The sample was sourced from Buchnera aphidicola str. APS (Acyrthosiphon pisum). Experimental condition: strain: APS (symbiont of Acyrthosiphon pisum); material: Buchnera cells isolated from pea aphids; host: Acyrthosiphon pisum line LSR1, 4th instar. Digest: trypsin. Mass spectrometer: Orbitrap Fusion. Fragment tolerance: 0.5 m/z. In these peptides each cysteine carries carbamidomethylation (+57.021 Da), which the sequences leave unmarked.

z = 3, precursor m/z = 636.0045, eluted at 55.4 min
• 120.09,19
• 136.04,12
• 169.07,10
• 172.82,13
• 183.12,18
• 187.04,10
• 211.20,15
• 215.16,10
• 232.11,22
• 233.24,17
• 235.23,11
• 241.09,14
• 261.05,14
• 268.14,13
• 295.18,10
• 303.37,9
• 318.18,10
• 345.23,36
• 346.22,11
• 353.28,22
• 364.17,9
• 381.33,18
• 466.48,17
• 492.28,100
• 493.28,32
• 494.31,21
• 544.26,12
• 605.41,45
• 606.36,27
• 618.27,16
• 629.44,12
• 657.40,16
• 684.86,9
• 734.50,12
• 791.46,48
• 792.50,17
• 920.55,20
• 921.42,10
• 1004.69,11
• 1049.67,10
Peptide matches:
1. LGPLLYAEEEGEIFLGR: confident
Modifications: none
Elemental formula: C88H136N20O27
Precursor error: +1.7 ppm
Intensity explained: 64%
Backbone bonds with an ion: 11 of 16
Neutral mass: 1904.992 Da
Order not shown by the fragments: L1-P3, L5-Y6, A7-E8, G16-R17
Annotated peaks: 232.11 y2 | 345.23 y3 | 492.28 y4 | 605.41 y5 | 303.37 y5++ | 734.50 y6 | 791.46 y7 | 920.55 y8 | 1049.67 y9 | 268.14 b3 | 381.33 b4 | 657.40 b6 | 215.16 y2-NH3 | 353.28 a4 | 629.44 a6 | 120.09 imm F | 136.04 imm Y | 493.28 y4 iso1 | 792.50 y7 iso1 | 921.42 y8 iso1